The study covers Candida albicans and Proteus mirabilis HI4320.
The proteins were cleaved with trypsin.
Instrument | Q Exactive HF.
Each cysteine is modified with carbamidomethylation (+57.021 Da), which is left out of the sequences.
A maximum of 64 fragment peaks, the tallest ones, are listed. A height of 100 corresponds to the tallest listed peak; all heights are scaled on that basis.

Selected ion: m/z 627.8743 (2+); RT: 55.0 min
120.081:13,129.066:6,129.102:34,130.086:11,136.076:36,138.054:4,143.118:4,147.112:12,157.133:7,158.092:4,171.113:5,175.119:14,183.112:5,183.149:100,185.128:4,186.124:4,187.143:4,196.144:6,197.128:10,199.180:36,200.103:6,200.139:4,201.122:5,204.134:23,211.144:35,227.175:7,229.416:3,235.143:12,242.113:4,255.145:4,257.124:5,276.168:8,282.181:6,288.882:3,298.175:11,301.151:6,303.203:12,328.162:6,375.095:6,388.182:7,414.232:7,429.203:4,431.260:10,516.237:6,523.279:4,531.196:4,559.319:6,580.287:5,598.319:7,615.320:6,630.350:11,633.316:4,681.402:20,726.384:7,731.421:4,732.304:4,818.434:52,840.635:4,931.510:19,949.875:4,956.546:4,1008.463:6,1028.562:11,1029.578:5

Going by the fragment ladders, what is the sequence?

The precursor is at m/z 627.8743, its charge is 2+, and its neutral mass is 1253.734 Da.

y series, C-terminal end first, starting from the mass of water plus a proton (19.018):
y1 147.112: +128.094 = K
y2 204.134: +57.022 = G
y3 303.203: +99.069 = V
y4 431.260: +128.057 = Q
y5 559.319: +128.059 = Q
y6 630.350: +71.031 = A
y8 818.434: +188.084 = possibly S + T
y9 931.510: +113.076 = L/I
y10 1028.562: +97.052 = P
From the last y ion to the whole peptide (MH+): 226.18 = maybe L/I + L/I

That gives <226.18>PL<188.084>AQQVGK; these steps do not settle the rest. Mass does not tell L from I, so L stands for either.

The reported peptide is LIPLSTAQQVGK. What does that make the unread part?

226.18 = LI (calculated 226.168)
188.084 = ST (calculated 188.080)
Calculated mass 1253.734 Da; observed 1253.734 Da.

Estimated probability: 0.99
Interpreted peaks:
mz,ion
129.102,y1-H2O
130.086,y1-NH3
147.112,y1
186.124,y2-H2O
199.180,a2
204.134,y2
227.175,b2
298.175,internal PLS
301.151,internal TAQ
303.203,y3
328.162,internal AQQ
388.182,internal STAQ
414.232,y4-NH3
431.260,y4
559.319,y5
598.319,internal PLSTAQ
630.350,y6
818.434,y8
931.510,y9
1028.562,y10